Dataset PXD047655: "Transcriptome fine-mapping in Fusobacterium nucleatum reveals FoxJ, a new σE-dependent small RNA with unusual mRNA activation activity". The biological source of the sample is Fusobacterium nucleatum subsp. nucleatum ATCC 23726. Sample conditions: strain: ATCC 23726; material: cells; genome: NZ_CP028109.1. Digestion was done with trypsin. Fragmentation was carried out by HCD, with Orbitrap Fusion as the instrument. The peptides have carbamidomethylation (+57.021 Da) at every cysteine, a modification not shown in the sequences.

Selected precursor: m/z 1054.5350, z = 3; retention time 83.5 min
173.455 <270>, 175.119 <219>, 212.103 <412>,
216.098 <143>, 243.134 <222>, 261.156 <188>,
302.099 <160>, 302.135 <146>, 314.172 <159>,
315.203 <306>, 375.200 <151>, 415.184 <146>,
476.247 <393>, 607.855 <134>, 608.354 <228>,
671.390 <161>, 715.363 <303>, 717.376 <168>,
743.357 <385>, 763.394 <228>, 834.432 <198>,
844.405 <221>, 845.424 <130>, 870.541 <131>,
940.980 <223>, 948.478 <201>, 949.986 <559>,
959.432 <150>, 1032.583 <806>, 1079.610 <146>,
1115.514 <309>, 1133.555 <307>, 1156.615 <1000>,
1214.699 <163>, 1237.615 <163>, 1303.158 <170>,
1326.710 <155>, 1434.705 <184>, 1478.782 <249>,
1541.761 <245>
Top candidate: ATGINTGNININSKESIGMLGQNASSITNNK
P(correct): 90%
Alternative assignments: none close
Mods: none | Theoretical neutral mass: 3160.5783 Da | Precursor mass error: +1.6 ppm
Annotated peaks: 212.10 -> b3-H2O; 476.25 -> y4; 1133.56 -> y11; 763.39 -> y7; 948.48 -> y9; 834.43 -> y8; 261.16 -> y2; 1434.71 -> y14; 375.20 -> y3